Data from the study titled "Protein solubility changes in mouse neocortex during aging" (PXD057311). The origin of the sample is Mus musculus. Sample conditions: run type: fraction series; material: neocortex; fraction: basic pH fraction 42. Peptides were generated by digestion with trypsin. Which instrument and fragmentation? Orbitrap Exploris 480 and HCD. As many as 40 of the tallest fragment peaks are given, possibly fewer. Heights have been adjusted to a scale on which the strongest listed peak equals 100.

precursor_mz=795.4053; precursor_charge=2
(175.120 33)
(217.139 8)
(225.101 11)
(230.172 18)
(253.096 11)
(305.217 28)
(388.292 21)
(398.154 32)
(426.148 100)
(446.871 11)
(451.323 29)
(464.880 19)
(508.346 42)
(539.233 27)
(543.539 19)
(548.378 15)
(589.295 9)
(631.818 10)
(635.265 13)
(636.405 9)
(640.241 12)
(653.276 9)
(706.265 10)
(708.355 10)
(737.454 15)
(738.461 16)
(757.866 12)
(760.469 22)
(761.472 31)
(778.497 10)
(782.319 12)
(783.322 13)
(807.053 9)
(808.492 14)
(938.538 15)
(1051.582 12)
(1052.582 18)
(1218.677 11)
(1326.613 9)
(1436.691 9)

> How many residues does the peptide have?
The peptide has 11 residues.

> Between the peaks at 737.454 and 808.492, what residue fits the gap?
Observed 71.038, residue mass 71.037, matched to alanine (A).

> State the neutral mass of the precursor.
M = (m/z − 1.00728) × 2 = 1588.796 Da.

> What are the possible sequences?
[Acetyl]-MDHLNEATQGK[TMTpro]
Estimated probability: 99%

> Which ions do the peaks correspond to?
225.10 is internal DH-CO, 253.10 is internal DH, 305.22 is whole tag, 398.15 is a3, 426.15 is b3, 451.32 is y1, 508.35 is y2, 539.23 is b4, 635.27 is b5-H2O, 636.41 is y3, 653.28 is b5, 737.45 is y4, 782.32 is b6, 808.49 is y5, 1051.58 is y7

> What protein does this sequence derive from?
DNA-binding protein SATB1 (Satb1, Q60611), residues 1 to 11.

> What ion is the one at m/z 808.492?
The signal at m/z 808.492 is annotated y5: the last 5 residues (ATQGK), charge 1+.